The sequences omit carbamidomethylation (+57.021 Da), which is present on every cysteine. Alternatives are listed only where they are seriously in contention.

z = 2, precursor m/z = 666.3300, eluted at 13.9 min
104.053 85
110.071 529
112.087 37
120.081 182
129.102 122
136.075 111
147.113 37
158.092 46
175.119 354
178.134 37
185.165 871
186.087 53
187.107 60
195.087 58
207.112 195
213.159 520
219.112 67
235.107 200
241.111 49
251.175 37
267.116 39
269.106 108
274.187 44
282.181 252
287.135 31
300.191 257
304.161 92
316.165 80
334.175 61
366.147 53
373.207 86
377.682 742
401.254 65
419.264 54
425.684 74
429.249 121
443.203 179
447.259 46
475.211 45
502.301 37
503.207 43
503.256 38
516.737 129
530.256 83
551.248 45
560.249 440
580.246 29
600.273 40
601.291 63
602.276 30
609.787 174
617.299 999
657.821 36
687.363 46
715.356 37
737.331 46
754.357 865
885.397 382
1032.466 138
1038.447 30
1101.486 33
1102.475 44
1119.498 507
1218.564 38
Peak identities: y6+ at 617.30, a2+ at 185.17, y7+ at 754.36, y7++ at 377.68, imm. H at 110.07, b2+ at 213.16, y10+ at 1119.50, y10++ at 560.25, y8+ at 885.40, y1+ at 175.12, b3+ at 300.19, b3-H2O+ at 282.18, internal SF at 235.11, internal SF-CO at 207.11, imm. F at 120.08, y8++ at 443.20, y11++ at 609.79, y9+ at 1032.47, y9++ at 516.74, b4-H2O+ at 429.25, internal MH at 269.11, y2+ at 304.16, imm. M at 104.05, internal VSF-H2O at 316.17, internal VSF at 334.18, internal VS at 187.11, internal HG at 195.09, a4+ at 419.26, internal GGA at 186.09, internal SFM at 366.15, internal MH-CO at 241.11, y7-NH3+ at 737.33, b4+ at 447.26, y1-NH3+ at 158.09, a6+ at 687.36, y10-H2O++ at 551.25, y10-NH3+ at 1102.48, internal SFMH at 503.21, y6-NH3+ at 600.27, y4+ at 503.26, y11+ at 1218.56, imm. R-NH3 at 112.09, b6+ at 715.36, precursor-NH3++ at 657.82, y10-H2O+ at 1101.49, y2-NH3+ at 287.14
Peptide candidates:
  IVSFMHGGAQER | near certain, 99%
Mods: none | Monoisotopic mass: 1330.6452 Da | Precursor mass error: +0.2 ppm | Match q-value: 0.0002 | Organism: Acetivibrio thermocellus | Precursor neutral mass: 1330.645 Da

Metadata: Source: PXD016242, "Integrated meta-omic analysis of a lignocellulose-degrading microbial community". The sample: organism: SEM1b microbial consortium (Ruminiclostridium thermocellum, Coprothermobacter proteolyticus, Methanothermobacter thermautotrophicus and others); material: cells from culture; medium: spruce cellulose medium; time: 13 h. enzyme=trypsin. Fragmentation was carried out by HCD, with Q Exactive as the instrument.